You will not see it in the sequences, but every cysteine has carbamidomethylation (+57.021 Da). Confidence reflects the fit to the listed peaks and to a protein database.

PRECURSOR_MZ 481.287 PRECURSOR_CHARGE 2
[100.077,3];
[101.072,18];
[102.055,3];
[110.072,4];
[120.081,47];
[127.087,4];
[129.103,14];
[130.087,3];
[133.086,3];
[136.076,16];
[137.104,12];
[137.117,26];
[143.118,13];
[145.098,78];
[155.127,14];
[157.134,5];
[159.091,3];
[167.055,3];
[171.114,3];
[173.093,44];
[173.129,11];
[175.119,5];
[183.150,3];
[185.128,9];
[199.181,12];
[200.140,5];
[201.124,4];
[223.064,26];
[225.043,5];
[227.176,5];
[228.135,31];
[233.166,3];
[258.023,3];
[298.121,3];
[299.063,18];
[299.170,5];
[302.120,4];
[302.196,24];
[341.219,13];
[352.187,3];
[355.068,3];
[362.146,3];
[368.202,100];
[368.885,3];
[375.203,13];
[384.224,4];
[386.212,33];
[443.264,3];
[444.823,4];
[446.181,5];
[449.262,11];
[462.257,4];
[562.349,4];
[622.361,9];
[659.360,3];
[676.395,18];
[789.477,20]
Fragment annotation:
imm F	120.081
y1-18	137.117
a2	145.098
y1	155.127
b2	173.093
internal ALN	299.170
y2	302.196
internal LNL	341.219
internal NLF	375.203
y3	449.262
y4	562.349
y5-17	659.360
y5	676.395
y6	789.477
Ranking:
  TALNLFFK[+8.0142]: 99%
PTMs: a heavy SILAC label on K8 | Theoretical neutral mass: 960.5524 Da | Intensity explained: 43% | Bond coverage: 6 of 7 | Source protein: Coatomer subunit alpha (COPA, P53621) | Location: 1107-1114

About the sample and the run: Sample conditions: organism: Homo sapiens; hepatitis C virus; strain: Huh7.5; material: cell lysate streptavidin pull-down; extract: biotinylated proteins, streptavidin enrichment, in-gel trypsin digest. Proteolytic enzyme: trypsin. Data were collected with HCD fragmentation on Q Exactive.